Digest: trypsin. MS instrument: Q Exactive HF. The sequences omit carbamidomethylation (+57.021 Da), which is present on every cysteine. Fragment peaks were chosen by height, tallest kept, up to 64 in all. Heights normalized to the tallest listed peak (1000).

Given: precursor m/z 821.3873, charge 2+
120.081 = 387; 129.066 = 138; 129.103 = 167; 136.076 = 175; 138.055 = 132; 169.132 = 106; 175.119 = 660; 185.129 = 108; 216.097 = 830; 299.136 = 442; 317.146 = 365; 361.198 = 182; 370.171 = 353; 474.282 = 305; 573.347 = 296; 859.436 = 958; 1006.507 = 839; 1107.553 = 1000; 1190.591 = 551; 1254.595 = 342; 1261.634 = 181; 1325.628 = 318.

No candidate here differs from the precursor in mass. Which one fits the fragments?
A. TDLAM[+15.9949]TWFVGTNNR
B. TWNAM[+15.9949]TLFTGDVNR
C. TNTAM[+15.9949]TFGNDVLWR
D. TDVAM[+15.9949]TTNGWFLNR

It's C: TNTAM[+15.9949]TFGNDVLWR. Match counts for b and y ions: 1 for A, 1 for B, 11 for C and 1 for D.

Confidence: 99%
Annotation:
| m/z | ion |
|---|---|
| 120.08 | immonium F |
| 175.12 | y1 |
| 216.10 | b2 |
| 299.14 | b3-18 |
| 317.15 | b3 |
| 361.20 | y2 |
| 370.17 | b4-18 |
| 474.28 | y3 |
| 573.35 | y4 |
| 859.44 | y7 |
| 1006.51 | y8 |
| 1107.55 | y9 |
| 1190.59 | y10-64 |
| 1254.60 | y10 |
| 1261.63 | y11-64 |
| 1325.63 | y11 |